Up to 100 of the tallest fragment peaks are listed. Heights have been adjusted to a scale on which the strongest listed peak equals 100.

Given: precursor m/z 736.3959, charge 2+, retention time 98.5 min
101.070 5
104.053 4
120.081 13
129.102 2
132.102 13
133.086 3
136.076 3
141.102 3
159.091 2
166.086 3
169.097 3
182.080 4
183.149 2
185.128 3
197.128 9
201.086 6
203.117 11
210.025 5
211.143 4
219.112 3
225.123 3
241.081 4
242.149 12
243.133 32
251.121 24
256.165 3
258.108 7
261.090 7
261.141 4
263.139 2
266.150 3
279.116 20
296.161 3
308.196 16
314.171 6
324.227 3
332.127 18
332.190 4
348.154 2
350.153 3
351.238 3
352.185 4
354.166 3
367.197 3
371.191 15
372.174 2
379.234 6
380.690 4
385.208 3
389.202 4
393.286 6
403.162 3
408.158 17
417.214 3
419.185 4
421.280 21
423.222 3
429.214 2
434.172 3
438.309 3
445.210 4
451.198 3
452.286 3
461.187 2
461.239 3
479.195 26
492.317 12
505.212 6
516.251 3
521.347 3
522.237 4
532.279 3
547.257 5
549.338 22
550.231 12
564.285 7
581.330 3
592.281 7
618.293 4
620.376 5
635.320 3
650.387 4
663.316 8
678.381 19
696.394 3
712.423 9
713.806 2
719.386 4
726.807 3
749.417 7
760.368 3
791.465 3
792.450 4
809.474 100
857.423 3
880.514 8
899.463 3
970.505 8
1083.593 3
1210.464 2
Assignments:
132.102 y1
261.141 y2
389.202 y3
712.423 y6
809.474 y7
880.514 y8
279.116 b2
408.158 b3
479.195 b4
592.281 b5
663.316 b6
760.368 b7
857.423 b8
970.505 b9
1083.593 b10
243.133 y2-H2O
371.191 y3-H2O
372.174 y3-NH3
791.465 y7-H2O
792.450 y7-NH3
461.187 b4-H2O
251.121 a2
451.198 a4
564.285 a5
635.320 a6
141.102 internal-AP-CO
169.097 internal-AP
183.149 internal-PL-CO
185.128 internal-AI
201.086 internal-EA
211.143 internal-PL
242.149 internal-LQ
256.165 internal-AIA
258.108 internal-QE
261.090 internal-ME
266.150 internal-APP
296.161 internal-EAI-H2O
308.196 internal-PPL
314.171 internal-EAI
324.227 internal-PLL
332.127 internal-MEA
379.234 internal-IAPP
385.208 internal-EAIA
421.280 internal-PPLL
445.210 internal-MEAI
452.286 internal-PLLQ
549.338 internal-PPLLQ
581.330 internal-PLLQE
678.381 internal-PPLLQE
101.070 Imm-Q
104.053 Imm-M
120.081 Imm-F
Likeliest peptide: FMEAIAPPLLQEL (0.99)
Theoretical neutral mass: 1470.7792 Da
Precursor error: -1.4 ppm
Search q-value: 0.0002
Protein match: Fatty acid synthase (FASN, P49327)
Measured neutral mass: 1470.777 Da

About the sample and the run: Sample origin: Homo sapiens. Protein cleavage by chymotrypsin. Tandem mass spectra were obtained on Q Exactive Plus by means of HCD fragmentation.